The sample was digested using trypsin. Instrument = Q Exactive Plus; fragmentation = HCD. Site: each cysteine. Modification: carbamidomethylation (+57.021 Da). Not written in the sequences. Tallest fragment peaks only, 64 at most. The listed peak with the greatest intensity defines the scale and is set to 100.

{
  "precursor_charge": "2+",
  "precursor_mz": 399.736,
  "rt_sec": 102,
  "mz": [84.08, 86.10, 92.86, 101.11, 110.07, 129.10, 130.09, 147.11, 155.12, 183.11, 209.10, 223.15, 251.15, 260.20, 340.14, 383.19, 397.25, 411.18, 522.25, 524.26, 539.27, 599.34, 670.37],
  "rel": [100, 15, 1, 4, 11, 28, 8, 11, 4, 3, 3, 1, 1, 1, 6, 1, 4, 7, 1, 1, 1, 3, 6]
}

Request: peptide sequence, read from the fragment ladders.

The precursor at m/z 399.736, charge 2+, has a neutral mass of 797.457 Da.

From a start of water plus a proton (19.018), the y ions read from the C-terminal end:
y1 147.11: +128.09 = K
y2 260.20: +113.09 = L/I
y3 397.25: +137.05 = H
y5 599.34: +202.09 = a gap that may be A + M, or T + T (this step gives no order)
y6 670.37: +71.03 = A
Final y -> MH+: 128.09 = K

Combined: KA<gap 202.09>HLK. These steps give only the mass of each gap. Read L as L or I.

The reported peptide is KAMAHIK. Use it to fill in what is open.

202.09 = MA (calculated 202.078)
Calculated mass 797.458 Da; observed 797.457 Da.

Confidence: 0.99
Peak annotations: 84.08 immonium K-NH3, 86.10 immonium L/I, 101.11 a1, 110.07 immonium H, 129.10 y1-H2O, 130.09 y1-NH3, 147.11 y1, 183.11 b2-NH3, 260.20 y2, 340.14 internal-MAH, 397.25 y3, 411.18 internal-AMAH, 522.25 b5-NH3, 539.27 b5, 599.34 y5, 670.37 y6